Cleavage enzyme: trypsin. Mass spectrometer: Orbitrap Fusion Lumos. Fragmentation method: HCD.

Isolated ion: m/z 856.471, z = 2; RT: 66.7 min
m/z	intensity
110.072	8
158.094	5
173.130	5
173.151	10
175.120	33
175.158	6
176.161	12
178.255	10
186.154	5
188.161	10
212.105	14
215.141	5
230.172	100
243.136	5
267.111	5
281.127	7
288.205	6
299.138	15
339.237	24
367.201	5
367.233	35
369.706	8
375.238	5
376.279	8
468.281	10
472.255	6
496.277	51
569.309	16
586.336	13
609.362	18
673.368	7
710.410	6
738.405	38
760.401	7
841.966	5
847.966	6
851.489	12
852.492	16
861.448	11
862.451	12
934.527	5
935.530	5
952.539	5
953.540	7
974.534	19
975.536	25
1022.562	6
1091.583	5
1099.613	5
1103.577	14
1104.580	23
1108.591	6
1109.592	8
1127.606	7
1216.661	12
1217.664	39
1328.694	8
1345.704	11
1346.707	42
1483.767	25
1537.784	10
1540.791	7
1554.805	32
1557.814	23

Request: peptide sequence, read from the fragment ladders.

Neutral mass 1710.927 Da (precursor m/z 856.471, 2+).

y ladder, starting at 19.018 for water plus a proton, read from the C-terminus:
y1 175.120: +156.102 = R
y2 288.205: +113.085 = L/I
y3 375.238: +87.033 = S
y5 586.336: +211.098 = tentatively N + P, order unknown
y6 673.368: +87.032 = S
y7 760.401: +87.033 = S
y8 861.448: +101.047 = T
y9 974.534: +113.086 = L/I
y10 1103.577: +129.043 = E
y11 1216.661: +113.084 = L/I
y12 1345.704: +129.043 = E
End of the y ladder to MH+: 366.23 = H with the terminal +229.16

Reading from the N-terminal end, the b series starts at a proton (1.007):
b1 367.233: +366.226 = H with the terminal +229.16
b2 496.277: +129.044 = E
b3 609.362: +113.085 = L/I
b4 738.405: +129.043 = E
b5 851.489: +113.084 = L/I
b6 952.539: +101.050 = T

Combined: [TMT6plex]-HELELTSS(211.098 Da)SLR. These steps give only the mass of each gap. Leu and Ile weigh the same, so both are written L.

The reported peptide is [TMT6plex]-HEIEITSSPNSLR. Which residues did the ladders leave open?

Gap 211.098 -> PN (211.096)
Its calculated mass is 1710.910 Da, and the precursor gives 1710.927.

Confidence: 99%
Marked peaks:
| m/z | ion |
|---|---|
| 175.120 | y1 |
| 288.205 | y2 |
| 375.238 | y3 |
| 586.336 | y5 |
| 673.368 | y6 |
| 760.401 | y7 |
| 861.448 | y8 |
| 974.534 | y9 |
| 1103.577 | y10 |
| 1216.661 | y11 |
| 1345.704 | y12 |
| 367.233 | b1 |
| 496.277 | b2 |
| 609.362 | b3 |
| 738.405 | b4 |
| 851.489 | b5 |
| 952.539 | b6 |
| 158.094 | y1-NH3 |
| 472.255 | y4-NH3 |
| 569.309 | y5-NH3 |
| 934.527 | b6-H2O |
| 1108.591 | b8-H2O |
| 339.237 | a1 |
| 468.281 | a2 |
| 710.410 | a4 |
| 212.105 | PN internal |
| 215.141 | IT internal |
| 243.136 | EI internal |
| 281.127 | SPN-H2O internal |
| 299.138 | SPN internal |
| 110.072 | imm(H) |
| 230.172 | tag ion |
| 862.451 | y8 isotope |
| 935.530 | b6-H2O isotope |
| 1109.592 | b8-H2O isotope |